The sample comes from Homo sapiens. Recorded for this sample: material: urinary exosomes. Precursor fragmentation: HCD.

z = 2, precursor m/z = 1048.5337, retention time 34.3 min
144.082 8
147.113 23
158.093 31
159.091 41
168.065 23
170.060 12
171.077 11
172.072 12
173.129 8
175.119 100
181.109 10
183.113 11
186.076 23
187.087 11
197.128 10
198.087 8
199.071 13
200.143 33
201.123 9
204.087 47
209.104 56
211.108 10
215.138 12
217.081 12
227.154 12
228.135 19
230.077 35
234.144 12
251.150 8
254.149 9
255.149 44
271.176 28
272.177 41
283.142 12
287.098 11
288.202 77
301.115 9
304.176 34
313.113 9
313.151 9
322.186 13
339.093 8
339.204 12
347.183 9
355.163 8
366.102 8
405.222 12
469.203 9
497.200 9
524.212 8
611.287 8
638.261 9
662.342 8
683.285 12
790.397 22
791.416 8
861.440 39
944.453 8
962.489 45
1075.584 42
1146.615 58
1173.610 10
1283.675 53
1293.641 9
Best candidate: WLGNDNIHALTAQGTSELR - 99%
Modifications: none | Chemical formula: C90H142N28O30 | Calculated mass: 2095.0447 Da | Cleavages seen: 9 of 18 | Protein's organism: Homo sapiens
Fragment annotation:
y1-NH3 158.093
imm W 159.091
int(GN) 172.072
y1 175.119
int(HA-CO) 181.109
int(LT-H2O) 197.128
int(SE-H2O) 199.071
int(HA) 209.104
int(LT) 215.138
int(SE) 217.081
int(NI) 228.135
int(ND) 230.077
int(IH) 251.150
y2-NH3 271.176
a2 272.177
int(GND) 287.098
y2 288.202
int(IHA) 322.186
y6 662.342
b6-NH3 683.285
y7 790.397
y8 861.440
y9 962.489
y10 1075.584
y11 1146.615
y12 1283.675